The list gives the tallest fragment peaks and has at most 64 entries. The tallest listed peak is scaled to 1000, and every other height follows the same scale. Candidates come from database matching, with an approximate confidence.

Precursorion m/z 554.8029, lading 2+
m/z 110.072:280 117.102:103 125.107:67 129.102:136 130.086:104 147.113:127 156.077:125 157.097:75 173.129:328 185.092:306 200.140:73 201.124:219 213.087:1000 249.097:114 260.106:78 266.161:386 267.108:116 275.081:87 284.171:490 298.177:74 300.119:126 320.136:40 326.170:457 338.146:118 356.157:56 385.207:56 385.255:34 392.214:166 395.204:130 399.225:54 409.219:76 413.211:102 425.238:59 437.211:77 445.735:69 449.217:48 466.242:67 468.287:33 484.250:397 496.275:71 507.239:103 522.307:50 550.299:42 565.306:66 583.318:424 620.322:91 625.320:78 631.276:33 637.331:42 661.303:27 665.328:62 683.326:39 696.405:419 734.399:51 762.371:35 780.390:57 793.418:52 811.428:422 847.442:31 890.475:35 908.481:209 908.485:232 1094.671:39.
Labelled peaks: 147.113 -> y1 +K, 284.171 -> y2 +H, 484.250 -> y4 +AE, 583.318 -> y5 +V, 811.428 -> y7 +DI, 908.485 -> y8 +P, 201.124 -> b2 +LS, 298.177 -> b3 +P, 413.211 -> b4 +D, 696.405 -> b7 +IVA, 129.102 -> y1-H2O, 130.086 -> y1-NH3, 266.161 -> y2-H2O, 395.204 -> y3-H2O, 466.242 -> y4-H2O, 565.306 -> y5-H2O, 793.418 -> y7-H2O, 890.475 -> y8-H2O, 445.735 -> y8-H2O++, 173.129 -> a2, 385.207 -> a4, 157.097 -> internal SP-CO, 185.092 -> internal SP, 213.087 -> internal PD, 249.097 -> internal EH-H2O, 267.108 -> internal EH, 300.119 -> internal SPD, 320.136 -> internal AEH-H2O, 326.170 -> internal PDI, 338.146 -> internal AEH, 399.225 -> internal DIVA, 425.238 -> internal PDIV, 496.275 -> internal PDIVA, 625.320 -> internal PDIVAE, 110.072 -> Imm-H
Proposed peptides:
1. LSPDIVAEHK [0.99]
Modifications: none | Formula: C49H81N13O16 | Matched intensity: 79% | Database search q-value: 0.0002 | Source protein: NAD(P)H dehydrogenase [quinone] 1 (Nqo1, Q64669) | Position in protein: 81-90 | Residues whose order the peaks leave open: L1-S2

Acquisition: This sample is of Mus musculus origin. Conditions of this sample: material: small intestine-derived extracellular vesicles; treatment: high-fat diet; extract: ultracentrifugation and sucrose cushion EV pellet. Digestion was done with trypsin. The measurements were made on Q Exactive HF.